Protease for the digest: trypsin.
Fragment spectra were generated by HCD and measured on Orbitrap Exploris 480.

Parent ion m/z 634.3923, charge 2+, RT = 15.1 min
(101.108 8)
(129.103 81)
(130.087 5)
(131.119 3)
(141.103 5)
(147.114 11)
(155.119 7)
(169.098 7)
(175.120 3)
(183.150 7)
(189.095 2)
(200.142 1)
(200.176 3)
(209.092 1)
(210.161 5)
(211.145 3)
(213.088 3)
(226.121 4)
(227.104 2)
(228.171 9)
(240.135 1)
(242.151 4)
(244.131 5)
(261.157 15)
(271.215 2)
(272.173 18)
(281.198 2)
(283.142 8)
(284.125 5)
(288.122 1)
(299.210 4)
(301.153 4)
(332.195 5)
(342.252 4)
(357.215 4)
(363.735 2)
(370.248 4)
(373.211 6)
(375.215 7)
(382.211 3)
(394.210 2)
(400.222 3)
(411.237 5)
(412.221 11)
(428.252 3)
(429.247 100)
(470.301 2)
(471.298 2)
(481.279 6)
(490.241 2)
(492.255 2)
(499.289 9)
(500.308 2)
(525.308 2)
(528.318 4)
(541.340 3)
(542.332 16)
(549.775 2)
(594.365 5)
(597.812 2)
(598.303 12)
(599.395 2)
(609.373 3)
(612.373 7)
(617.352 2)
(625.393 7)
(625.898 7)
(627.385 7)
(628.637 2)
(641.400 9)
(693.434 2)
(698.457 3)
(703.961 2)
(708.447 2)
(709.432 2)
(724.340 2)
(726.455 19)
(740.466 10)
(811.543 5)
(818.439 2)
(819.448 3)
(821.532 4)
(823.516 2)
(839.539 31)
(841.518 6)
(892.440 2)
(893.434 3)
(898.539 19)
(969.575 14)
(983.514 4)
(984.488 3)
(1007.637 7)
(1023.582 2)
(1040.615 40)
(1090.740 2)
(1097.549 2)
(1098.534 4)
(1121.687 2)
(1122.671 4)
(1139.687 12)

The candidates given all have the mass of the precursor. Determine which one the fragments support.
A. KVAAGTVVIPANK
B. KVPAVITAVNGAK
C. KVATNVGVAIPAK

A, KVAAGTVVIPANK.

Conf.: 99%
What each peak is:
147.114,y1+
261.157,y2+
332.195,y3+
429.247,y4+
542.332,y5+
641.400,y6+
740.466,y7+
841.518,y8+
898.539,y9+
969.575,y10+
1040.615,y11+
1139.687,y12+
228.171,b2+
299.210,b3+
370.248,b4+
528.318,b6+
627.385,b7+
726.455,b8+
363.735,b8++
839.539,b9+
1007.637,b11+
129.103,y1-H2O+
130.087,y1-NH3+
244.131,y2-NH3+
411.237,y4-H2O+
412.221,y4-NH3+
525.308,y5-NH3+
823.516,y8-H2O+
1023.582,y11-NH3+
210.161,b2-H2O+
211.145,b2-NH3+
281.198,b3-H2O+
609.373,b7-H2O+
708.447,b8-H2O+
709.432,b8-NH3+
821.532,b9-H2O+
101.108,a1+
200.176,a2+
271.215,a3+
342.252,a4+
599.395,a7+
698.457,a8+
811.543,a9+
625.393,precursor-H2O++
141.103,int(PA-CO)
169.098,int(PA)
242.151,int(VAA)
283.142,int(PAN)
301.153,int(AAGT)
357.215,int(GTVV)
625.898,precursor-H2O++ iso1